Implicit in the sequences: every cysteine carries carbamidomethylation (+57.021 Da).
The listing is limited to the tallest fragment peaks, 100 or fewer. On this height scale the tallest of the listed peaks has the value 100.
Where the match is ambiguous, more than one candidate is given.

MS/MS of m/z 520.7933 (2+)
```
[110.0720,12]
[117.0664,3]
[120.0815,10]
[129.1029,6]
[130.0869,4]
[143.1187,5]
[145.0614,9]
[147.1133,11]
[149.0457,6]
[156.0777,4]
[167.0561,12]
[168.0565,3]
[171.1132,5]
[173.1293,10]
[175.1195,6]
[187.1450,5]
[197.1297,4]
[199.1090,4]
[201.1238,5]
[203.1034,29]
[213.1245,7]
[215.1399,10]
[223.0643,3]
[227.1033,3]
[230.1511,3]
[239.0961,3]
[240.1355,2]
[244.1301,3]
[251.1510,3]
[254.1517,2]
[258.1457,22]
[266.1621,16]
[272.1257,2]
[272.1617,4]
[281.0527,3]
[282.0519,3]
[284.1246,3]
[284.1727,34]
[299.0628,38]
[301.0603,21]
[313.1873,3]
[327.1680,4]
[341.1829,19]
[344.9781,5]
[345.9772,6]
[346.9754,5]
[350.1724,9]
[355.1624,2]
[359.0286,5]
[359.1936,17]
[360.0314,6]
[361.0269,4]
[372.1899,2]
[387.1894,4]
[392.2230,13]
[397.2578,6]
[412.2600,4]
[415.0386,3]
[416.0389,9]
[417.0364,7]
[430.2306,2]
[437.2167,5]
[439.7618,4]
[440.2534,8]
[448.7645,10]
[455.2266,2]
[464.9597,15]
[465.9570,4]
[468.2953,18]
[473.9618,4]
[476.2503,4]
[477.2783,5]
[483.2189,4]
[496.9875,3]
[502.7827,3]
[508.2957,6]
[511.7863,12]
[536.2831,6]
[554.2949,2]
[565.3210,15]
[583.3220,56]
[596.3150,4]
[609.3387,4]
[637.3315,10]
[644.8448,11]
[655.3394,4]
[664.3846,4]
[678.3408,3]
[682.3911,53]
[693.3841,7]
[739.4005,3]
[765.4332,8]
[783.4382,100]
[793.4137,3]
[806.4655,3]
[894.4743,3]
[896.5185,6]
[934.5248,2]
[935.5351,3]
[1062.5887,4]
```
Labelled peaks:
| m/z | ion |
|---|---|
| 110.0720 | immonium H |
| 117.0664 | a2 |
| 129.1029 | y1-H2O |
| 130.0869 | y1-NH3 |
| 143.1187 | internal-GL-CO |
| 145.0614 | b2 |
| 147.1133 | y1 |
| 171.1132 | internal-GL |
| 173.1293 | internal-TV-CO |
| 187.1450 | internal-LT-CO |
| 197.1297 | internal-LT-H2O |
| 201.1238 | internal-TV |
| 215.1399 | internal-LT |
| 230.1511 | a3 |
| 240.1355 | b3-H2O |
| 251.1510 | internal-LH |
| 254.1517 | internal-GLT-H2O |
| 258.1457 | b3 |
| 266.1621 | y2-H2O |
| 272.1617 | internal-GLT |
| 284.1727 | y2 |
| 341.1829 | b4-H2O |
| 359.1936 | b4 |
| 387.1894 | internal-TVDA |
| 392.2230 | y7^2+ |
| 397.2578 | y3 |
| 437.2167 | internal-DALH |
| 439.7618 | y8-H2O^2+ |
| 440.2534 | b5-H2O |
| 448.7645 | y8^2+ |
| 468.2953 | y4 |
| 477.2783 | y9^2+ |
| 511.7863 | precursor-H2O^2+ |
| 583.3220 | y5 |
| 664.3846 | y6-H2O |
| 682.3911 | y6 |
| 739.4005 | b8-H2O |
| 765.4332 | y7-H2O |
| 783.4382 | y7 |
| 894.4743 | b9 |
| 896.5185 | y8 |
| 935.5351 | y9-H2O |
Candidate: SGLTVDALHK
Chance of being right: 99%
Mods: none | Formula: C45H77N13O15 | Calculated monoisotopic mass: 1039.5662 Da | Mass error: +5.6 ppm | Share of listed intensity explained: 59% | Cleavages seen: 9 of 9 | Source protein: Oxidized purine nucleoside triphosphate hydrolase (NUDT1, P36639) | Position in protein: 57-66

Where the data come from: Material from Homo sapiens was analysed. Fragmentation = HCD.